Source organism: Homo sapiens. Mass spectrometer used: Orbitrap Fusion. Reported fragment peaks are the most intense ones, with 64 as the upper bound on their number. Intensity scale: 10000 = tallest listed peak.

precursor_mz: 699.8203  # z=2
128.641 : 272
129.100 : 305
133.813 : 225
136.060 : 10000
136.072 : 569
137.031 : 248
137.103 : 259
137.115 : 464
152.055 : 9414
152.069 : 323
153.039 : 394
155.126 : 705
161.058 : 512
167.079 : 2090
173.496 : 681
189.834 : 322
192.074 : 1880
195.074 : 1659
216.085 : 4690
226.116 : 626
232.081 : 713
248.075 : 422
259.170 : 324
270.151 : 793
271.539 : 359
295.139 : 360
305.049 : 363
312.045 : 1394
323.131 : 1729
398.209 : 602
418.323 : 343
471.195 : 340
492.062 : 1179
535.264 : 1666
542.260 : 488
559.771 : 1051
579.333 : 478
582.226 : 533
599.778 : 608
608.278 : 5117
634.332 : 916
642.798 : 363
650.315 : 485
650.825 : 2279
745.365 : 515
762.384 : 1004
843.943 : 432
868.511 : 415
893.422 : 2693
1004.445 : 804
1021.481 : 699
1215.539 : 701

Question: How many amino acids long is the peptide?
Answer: It contains 11 residues.

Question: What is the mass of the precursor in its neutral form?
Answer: In daltons, 1397.626, from (m/z − 1.00728) × 2.

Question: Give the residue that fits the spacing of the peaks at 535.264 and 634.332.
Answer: A residue mass of 99.068, that of valine (V), matches the observed gap of 99.068.

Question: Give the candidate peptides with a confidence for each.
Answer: LS[Phospho]PQMQVHQDK[Label:13C(6)15N(2)]
Reliability: near certain, 99%

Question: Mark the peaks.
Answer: y1 155.126, y2 270.151, y3 398.209, y4 535.264, y5 634.332, y6 762.384, y7 893.422, y8 1021.481, y9++ 559.771, y1-H2O 137.115, y6-NH3 745.365, y8-NH3 1004.445, precursor-H3PO4++ 650.825

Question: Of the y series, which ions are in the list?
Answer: y1, y2, y3, y4, y5, y6, y7, y8 and y9.

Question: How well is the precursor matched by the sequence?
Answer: theoretical_mz=699.8200; error=+0.5 ppm.

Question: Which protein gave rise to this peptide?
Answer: Nucleosome-remodeling factor subunit BPTF (BPTF, Q12830), residues 2369 to 2379.